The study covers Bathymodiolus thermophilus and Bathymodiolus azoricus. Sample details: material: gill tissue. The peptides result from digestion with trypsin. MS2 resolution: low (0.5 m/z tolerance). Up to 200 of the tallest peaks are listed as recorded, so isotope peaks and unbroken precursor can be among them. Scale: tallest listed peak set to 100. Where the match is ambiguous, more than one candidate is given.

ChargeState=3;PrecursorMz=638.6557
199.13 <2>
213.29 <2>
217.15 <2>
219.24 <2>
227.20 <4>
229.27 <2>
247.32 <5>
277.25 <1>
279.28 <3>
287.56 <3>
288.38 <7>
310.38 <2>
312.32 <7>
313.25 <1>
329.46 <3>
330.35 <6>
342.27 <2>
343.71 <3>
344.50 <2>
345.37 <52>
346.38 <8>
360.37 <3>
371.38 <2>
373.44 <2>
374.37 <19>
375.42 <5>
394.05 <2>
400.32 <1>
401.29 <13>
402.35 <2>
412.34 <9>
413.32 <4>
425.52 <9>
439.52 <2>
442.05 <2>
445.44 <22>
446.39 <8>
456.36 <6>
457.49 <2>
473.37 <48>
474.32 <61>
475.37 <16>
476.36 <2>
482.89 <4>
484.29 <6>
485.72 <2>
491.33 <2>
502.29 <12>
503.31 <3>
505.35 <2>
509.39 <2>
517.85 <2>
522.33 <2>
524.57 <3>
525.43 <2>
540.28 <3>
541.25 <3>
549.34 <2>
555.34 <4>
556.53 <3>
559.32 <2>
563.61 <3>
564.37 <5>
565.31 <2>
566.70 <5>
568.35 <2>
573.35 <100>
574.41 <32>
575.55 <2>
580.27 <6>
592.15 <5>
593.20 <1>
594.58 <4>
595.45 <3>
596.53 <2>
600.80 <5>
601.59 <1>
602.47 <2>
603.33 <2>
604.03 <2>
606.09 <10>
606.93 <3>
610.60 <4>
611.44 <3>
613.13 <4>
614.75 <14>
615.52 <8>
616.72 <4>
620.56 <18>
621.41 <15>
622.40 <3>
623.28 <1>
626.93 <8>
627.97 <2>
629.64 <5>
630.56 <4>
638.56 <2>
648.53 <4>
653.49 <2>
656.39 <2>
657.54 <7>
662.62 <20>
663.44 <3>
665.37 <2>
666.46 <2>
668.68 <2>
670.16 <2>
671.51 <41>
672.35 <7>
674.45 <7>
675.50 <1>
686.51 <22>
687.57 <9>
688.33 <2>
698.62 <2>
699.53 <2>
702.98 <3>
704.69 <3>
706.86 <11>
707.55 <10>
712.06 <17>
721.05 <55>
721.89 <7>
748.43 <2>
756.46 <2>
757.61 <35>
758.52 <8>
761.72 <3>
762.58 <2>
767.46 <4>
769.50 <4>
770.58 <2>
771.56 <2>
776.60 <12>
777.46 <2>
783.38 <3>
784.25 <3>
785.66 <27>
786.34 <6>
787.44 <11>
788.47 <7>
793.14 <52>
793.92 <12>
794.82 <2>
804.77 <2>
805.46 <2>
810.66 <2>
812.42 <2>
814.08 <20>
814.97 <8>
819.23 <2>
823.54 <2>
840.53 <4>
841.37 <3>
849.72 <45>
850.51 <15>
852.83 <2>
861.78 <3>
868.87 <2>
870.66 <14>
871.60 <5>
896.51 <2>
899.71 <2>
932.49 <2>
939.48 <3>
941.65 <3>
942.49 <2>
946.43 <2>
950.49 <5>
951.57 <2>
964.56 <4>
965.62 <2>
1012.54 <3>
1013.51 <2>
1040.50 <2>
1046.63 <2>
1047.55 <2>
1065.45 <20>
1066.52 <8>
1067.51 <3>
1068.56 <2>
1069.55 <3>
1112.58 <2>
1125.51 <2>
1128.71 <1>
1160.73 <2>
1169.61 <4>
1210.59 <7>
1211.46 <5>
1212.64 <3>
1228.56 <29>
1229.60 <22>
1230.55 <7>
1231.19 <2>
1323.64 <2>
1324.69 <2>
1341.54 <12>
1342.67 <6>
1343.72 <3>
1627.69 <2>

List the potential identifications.
* DTLATGDIYDYIVEGLR (very strong)

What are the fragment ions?
345.37 is y3+ | 474.32 is y4+ | 573.35 is y5+ | 686.51 is y6+ | 425.52 is y7++ | 964.56 is y8+ | 482.89 is y8++ | 564.37 is y9++ | 706.86 is y12++ | 757.61 is y13++ | 793.14 is y14++ | 849.72 is y15++ | 217.15 is b2+ | 330.35 is b3+ | 401.29 is b4+ | 502.29 is b5+ | 559.32 is b6+ | 674.45 is b7+ | 787.44 is b8+ | 950.49 is b9+ | 1065.45 is b10+ | 1228.56 is b11+ | 614.75 is b11++ | 1341.54 is b12+ | 671.51 is b12++ | 721.05 is b13++ | 785.66 is b14++ | 814.08 is b15++ | 870.66 is b16++ | 484.29 is b5-H2O+ | 1210.59 is b11-H2O+ | 606.09 is b11-H2O++ | 1323.64 is b12-H2O+ | 662.62 is b12-H2O++ | 712.06 is b13-H2O++ | 776.60 is b14-H2O++ | 402.35 is b4+ M+1 | 475.37 is y4+ M+1 | 503.31 is b5+ M+1 | 574.41 is y5+ M+1 | 675.50 is b7+ M+1 | 687.57 is y6+ M+1 | 788.47 is b8+ M+1 | 951.57 is b9+ M+1 | 965.62 is y8+ M+1 | 1066.52 is b10+ M+1 | 1211.46 is b11-H2O+ M+1 | 1229.60 is b11+ M+1 | 1324.69 is b12-H2O+ M+1 | 1342.67 is b12+ M+1

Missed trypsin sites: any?
None were missed.